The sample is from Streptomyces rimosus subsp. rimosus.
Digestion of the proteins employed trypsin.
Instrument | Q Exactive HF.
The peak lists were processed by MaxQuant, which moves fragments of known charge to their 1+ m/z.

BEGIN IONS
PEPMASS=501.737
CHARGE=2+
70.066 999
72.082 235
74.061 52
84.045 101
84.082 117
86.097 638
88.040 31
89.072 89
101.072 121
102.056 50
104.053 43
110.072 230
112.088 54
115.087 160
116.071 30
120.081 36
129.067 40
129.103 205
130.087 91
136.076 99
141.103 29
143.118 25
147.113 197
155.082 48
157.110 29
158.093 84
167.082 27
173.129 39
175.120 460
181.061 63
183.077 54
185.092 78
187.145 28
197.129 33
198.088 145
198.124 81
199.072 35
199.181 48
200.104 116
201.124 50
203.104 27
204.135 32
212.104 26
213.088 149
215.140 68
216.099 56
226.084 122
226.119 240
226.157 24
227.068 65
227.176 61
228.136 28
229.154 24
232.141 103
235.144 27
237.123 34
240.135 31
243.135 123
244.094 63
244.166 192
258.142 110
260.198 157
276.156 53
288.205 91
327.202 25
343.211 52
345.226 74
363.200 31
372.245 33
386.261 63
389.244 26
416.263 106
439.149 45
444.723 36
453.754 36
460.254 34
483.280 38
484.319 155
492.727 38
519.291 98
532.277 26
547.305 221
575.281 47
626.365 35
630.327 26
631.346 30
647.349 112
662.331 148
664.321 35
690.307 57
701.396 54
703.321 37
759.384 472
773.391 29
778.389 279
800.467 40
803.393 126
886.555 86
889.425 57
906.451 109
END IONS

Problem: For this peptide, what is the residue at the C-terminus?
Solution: R = arginine.

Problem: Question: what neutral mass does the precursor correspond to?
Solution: 1001.459 Da. Working: subtract the proton mass 1.00728 from the m/z, then multiply by 2.

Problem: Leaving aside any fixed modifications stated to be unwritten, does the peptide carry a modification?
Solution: No, nothing to report.

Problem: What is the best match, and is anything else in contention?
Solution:
#1 QDPDMAGLR (confidence 0.99)

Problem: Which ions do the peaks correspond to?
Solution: imm. P = 70.07, imm. L/I = 86.10, y7 = 759.38, y1 = 175.12, y5 = 547.31, y6 = 662.33, b2-H2O = 226.08, a1 = 101.07, y4 = 416.26, imm. Q-NH3 = 84.05, y2 = 288.21, y1-NH3 = 158.09, y3 = 345.23, b2-NH3 = 227.07, b2 = 244.09, a2 = 216.10, imm. R-NH3 = 112.09, b4-NH3 = 439.15, imm. M = 104.05, imm. D = 88.04, y1-H2O = 157.11

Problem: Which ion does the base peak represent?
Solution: The ion observed at m/z 70.066 is imm. P. It represents the immonium ion of proline.

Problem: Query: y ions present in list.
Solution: y1, y2, y3, y4, y5, y6 and y7.